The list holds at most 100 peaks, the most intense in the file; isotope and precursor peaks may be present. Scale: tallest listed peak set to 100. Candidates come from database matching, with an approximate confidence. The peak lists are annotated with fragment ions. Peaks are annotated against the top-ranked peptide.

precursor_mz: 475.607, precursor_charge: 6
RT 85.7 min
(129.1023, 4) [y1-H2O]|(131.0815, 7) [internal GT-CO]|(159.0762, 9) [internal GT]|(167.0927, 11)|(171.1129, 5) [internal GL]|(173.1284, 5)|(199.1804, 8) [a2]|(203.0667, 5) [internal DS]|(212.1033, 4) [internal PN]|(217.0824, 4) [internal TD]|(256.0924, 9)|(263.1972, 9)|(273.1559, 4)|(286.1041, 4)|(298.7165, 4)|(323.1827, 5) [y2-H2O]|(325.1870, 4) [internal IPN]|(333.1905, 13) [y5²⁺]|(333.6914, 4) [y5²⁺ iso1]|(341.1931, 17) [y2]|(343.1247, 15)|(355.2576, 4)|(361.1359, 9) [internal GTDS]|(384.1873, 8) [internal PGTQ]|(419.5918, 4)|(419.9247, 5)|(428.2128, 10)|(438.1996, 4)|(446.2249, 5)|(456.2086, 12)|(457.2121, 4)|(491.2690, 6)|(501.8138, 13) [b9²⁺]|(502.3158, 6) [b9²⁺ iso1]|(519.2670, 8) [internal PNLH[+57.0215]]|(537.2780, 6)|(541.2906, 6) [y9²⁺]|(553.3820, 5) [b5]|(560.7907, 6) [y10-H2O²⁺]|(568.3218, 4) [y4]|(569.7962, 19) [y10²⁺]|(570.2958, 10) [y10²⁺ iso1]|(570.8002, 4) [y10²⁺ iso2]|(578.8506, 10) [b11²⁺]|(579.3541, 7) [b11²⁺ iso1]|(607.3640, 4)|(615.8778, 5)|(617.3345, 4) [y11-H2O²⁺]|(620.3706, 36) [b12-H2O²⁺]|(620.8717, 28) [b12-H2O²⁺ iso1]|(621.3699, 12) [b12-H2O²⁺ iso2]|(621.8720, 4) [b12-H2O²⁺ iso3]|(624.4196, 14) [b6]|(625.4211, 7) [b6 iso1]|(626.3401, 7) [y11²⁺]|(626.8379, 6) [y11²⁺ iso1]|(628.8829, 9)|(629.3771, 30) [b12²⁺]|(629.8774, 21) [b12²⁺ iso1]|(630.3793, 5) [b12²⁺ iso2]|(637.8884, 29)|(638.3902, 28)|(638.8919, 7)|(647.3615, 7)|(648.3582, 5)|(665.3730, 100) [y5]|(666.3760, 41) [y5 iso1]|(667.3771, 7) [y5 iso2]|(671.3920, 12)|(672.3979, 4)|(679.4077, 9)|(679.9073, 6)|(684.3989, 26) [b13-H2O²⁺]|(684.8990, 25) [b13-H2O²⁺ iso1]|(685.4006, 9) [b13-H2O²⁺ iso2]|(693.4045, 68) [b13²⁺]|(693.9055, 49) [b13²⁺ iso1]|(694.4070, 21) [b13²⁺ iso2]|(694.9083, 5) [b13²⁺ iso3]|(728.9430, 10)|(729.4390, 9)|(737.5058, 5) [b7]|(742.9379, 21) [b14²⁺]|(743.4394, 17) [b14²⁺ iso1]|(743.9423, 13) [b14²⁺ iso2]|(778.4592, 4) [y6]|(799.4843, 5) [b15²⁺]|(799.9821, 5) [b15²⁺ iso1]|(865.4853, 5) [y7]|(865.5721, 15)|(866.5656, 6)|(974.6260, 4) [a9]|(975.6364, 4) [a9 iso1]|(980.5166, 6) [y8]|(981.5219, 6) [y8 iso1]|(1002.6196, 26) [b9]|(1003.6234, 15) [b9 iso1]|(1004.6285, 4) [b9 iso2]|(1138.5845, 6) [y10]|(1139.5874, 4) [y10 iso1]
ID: LLRGLAIQHPGTQVLIGTDSIPNLH[+57.0215]K (90%)
Intensity explained: 75%; Measured neutral mass: 2847.598 Da; Residues whose order the peaks leave open: L1-L5, Q8-H9, P10-G11, N23-L24, H25-K26

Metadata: Protein digestion was performed with trypsin. Acquisition details: instrument Orbitrap Exploris 480, fragmentation HCD.